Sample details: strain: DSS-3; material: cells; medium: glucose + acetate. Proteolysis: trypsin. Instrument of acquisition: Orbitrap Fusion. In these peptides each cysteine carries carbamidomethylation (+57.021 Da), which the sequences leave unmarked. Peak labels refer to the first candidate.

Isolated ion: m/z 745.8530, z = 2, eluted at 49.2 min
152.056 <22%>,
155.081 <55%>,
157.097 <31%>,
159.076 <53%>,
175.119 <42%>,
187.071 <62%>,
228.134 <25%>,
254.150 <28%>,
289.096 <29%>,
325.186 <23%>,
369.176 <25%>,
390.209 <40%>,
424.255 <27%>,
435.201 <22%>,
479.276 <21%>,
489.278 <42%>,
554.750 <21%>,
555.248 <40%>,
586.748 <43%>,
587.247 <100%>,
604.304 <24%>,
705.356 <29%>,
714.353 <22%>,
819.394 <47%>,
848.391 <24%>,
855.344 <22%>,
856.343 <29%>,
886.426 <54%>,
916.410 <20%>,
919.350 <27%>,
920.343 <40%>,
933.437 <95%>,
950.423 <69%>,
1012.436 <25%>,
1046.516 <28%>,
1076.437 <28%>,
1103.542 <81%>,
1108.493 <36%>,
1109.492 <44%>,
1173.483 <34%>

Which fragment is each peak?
[(175.119, "y_1"), (390.209, "y_3"), (489.278, "y_4"), (604.304, "y_5"), (705.356, "y_6"), (819.394, "y_7"), (933.437, "y_8"), (1046.516, "y_9"), (1103.542, "y_10"), (157.097, "b_2"), (228.134, "b_3"), (916.410, "y_8-NH3"), (289.096, "internal-GAC")]

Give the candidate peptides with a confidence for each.
#1 VGACGLNNTDVNTR	confident, 99%

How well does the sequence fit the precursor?
Calculated m/z 745.8544 implies an error of -1.9 ppm.

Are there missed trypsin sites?
Missed cleavages: none.

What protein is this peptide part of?
Alcohol dehydrogenase, zinc-containing (SPO1593, Q5LT21, Ruegeria pomeroyi), residues 35 to 48.

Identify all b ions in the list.
b2 and b3.